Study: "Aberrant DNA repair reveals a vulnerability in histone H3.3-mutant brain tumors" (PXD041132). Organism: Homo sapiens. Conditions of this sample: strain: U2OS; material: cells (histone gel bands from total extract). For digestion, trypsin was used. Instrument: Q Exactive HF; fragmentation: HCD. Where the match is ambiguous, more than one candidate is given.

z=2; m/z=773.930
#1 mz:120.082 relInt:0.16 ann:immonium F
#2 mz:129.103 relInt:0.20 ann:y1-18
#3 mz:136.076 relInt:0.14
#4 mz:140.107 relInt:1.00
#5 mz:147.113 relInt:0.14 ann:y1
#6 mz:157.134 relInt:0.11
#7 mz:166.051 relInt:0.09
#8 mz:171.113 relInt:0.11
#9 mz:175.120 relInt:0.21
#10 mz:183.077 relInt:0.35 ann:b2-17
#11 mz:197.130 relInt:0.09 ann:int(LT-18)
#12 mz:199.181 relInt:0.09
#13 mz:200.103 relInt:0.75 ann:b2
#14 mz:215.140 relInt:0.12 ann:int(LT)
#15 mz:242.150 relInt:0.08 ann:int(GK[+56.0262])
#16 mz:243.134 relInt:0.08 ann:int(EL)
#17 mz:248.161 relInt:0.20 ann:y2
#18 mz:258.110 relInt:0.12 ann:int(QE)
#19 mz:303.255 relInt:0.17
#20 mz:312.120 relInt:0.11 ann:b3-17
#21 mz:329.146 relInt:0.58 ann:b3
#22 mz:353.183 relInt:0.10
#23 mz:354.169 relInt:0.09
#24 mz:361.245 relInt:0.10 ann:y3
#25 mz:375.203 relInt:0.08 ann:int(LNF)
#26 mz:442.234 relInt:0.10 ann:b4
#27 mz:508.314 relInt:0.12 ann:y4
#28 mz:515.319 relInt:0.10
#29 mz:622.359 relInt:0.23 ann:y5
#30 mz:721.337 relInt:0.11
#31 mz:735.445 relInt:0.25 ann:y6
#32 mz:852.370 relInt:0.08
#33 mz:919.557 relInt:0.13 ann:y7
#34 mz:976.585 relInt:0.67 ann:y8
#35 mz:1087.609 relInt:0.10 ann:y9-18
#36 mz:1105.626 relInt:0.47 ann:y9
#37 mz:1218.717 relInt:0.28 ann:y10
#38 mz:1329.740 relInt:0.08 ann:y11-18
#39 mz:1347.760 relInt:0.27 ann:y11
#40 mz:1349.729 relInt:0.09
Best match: AQELEGK[+56.0262]LNFLTK
Probability: 90%
Alternative assignments: nothing close
Chemical formula: C70H115N17O22; Cleavages seen: 11 of 12; Protein: Apolipoprotein L2 (APOL2, Q9BQE5); Protein's organism: Homo sapiens; Neutral mass: 1545.845 Da